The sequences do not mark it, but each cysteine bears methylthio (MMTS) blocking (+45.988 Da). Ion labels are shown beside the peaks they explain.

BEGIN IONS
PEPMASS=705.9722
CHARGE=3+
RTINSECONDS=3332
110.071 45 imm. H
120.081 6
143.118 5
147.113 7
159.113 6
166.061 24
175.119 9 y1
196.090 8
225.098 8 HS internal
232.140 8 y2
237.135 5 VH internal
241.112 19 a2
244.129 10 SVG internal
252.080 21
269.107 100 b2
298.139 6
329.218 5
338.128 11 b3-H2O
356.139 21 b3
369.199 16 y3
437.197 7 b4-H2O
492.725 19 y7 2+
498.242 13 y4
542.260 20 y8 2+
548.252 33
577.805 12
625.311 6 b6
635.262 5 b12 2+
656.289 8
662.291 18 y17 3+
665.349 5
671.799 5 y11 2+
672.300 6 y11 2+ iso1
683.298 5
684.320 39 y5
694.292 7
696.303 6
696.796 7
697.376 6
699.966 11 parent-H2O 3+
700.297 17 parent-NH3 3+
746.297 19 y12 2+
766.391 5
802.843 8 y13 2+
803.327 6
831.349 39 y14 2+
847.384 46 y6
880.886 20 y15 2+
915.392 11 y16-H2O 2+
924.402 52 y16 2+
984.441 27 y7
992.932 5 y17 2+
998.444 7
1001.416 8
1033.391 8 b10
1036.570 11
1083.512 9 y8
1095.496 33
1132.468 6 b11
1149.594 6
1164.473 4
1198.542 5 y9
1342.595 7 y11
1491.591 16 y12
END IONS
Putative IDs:
- MHSVGICGSDVHYWEHGR, probability 99%
Chemical formula: C90H130N28O26S3
Monoisotopic mass: 2114.8873 Da
Share of listed intensity explained: 73%
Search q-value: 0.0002
Protein match: Sorbitol dehydrogenase (Sord, P27867)
Location: 39-56
Observed mass: 2114.895 Da
Residues the ladder does not order: G8-S9

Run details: Sample source (organism): Rattus norvegicus. Recorded for this sample: strain: BXH6 recombinant inbred; material: liver; genotype: Tuft1 nonsense mutant. The digestion used trypsin. Instrument: Orbitrap Exploris 480 (fragmentation by HCD).